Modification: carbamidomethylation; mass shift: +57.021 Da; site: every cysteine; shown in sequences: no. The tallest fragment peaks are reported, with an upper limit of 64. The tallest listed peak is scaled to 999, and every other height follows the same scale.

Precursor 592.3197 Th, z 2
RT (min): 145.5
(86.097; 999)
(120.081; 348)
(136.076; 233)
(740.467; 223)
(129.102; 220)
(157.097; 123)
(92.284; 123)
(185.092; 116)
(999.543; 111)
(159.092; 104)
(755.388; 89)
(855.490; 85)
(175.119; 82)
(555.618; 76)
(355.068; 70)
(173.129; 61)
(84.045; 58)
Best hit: SPGSDPLELLR
Posterior probability: 90%
Alternative assignments: -
PTMs: none
Theoretical neutral mass: 1182.6245 Da
Precursor error: +0.3 ppm
Intensity explained: 58%
Cleavages seen: 4 of 10
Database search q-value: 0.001
Protein match: Uncharacterized protein (THAPSDRAFT_9776, B8CC95)
Position in protein: 69-79
Neutral mass: 1182.625 Da
Peak identities: imm. E-H2O at 84.05 | imm. L/I at 86.10 | a2 at 157.10 | y1 at 175.12 | b2 at 185.09 | y6 at 740.47 | y7 at 855.49 | y9 at 999.54

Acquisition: Digest: trypsin. Run on Q Exactive.